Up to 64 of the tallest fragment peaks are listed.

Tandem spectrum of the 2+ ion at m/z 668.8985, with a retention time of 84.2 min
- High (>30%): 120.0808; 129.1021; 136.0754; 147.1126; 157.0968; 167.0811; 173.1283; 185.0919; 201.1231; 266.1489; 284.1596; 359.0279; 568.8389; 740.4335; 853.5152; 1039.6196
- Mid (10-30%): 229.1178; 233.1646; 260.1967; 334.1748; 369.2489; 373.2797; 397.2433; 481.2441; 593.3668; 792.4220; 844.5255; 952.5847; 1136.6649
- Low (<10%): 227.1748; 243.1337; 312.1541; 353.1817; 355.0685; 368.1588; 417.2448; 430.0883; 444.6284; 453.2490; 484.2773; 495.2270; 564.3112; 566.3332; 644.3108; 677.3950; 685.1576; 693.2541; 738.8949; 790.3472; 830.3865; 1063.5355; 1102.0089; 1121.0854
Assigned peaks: {"147.1126": "y(1) +K", "260.1967": "y(2) +L", "373.2797": "y(3) +L", "593.3668": "y(5) +GY", "740.4335": "y(6) +F", "853.5152": "y(7) +I", "952.5847": "y(8) +V", "1039.6196": "y(9) +S", "1136.6649": "y(10) +P", "568.8389": "y(10)^2", "201.1231": "b(2) +LS", "484.2773": "b(5) +PSV", "129.1021": "y(1)-H2O", "173.1283": "a(2)", "157.0968": "internal-SP-CO", "167.0811": "internal-SP-H2O", "185.0919": "internal-SP", "227.1748": "internal-LL", "266.1489": "internal-PSV-H2O", "284.1596": "internal-PSV", "334.1748": "internal-GYL", "368.1588": "internal-FGY", "397.2433": "internal-PSVI", "481.2441": "internal-IFGY", "120.0808": "imm. F", "136.0754": "imm. Y"}
Candidate: LSPSVIFGYLLK
Match confidence: almost certain
Share of listed intensity explained: 83%; Bond coverage: 9 of 11; Neutral mass: 1335.782 Da; Termini: one end was not made by the enzyme

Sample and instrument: Peptides were produced with trypsin as the protease. Acquisition instrument: Q Exactive HF.